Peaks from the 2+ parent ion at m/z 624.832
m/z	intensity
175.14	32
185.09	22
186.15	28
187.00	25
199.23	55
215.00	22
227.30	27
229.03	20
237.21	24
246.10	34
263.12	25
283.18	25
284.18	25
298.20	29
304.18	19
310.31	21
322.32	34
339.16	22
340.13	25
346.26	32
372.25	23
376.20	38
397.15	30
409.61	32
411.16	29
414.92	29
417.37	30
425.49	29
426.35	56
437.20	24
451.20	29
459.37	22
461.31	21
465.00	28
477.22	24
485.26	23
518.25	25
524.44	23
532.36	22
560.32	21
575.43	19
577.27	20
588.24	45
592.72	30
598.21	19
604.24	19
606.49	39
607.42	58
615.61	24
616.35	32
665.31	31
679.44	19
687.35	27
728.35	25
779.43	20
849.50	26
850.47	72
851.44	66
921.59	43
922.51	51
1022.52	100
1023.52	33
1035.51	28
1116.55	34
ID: LITAANLDDFR
Assignment confidence: secure, 99%
Mods: none
Chemical formula: C55H89N15O18
Calculated monoisotopic mass: 1247.6510 Da
Bonds covered: 8 of 10
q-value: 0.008
Residues whose order the peaks leave open: L7-D8
Fragment annotation: y1 at 175.14; a2 at 199.23; b2 at 227.30; y2-H2O at 304.18; b3-H2O at 310.31; y2 at 322.32; y3 at 437.20; y8++ at 461.31; y5 at 665.31; b7-H2O at 679.44; y6 at 779.43; y7 at 850.47; y8 at 921.59; y9 at 1022.52; y9 M+1 at 1023.52

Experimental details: Recorded for this sample: organism: enrichment culture (Acetobacterium wieringae and Comamonas sp.); material: cells; medium: H2/bicarbonate minimal medium; treatment: isoprene; time: 10 days. Peptides were produced with trypsin as the protease. Instrument: Orbitrap Fusion Lumos (fragmentation by HCD). Expect fragment mass errors of up to 0.5 m/z.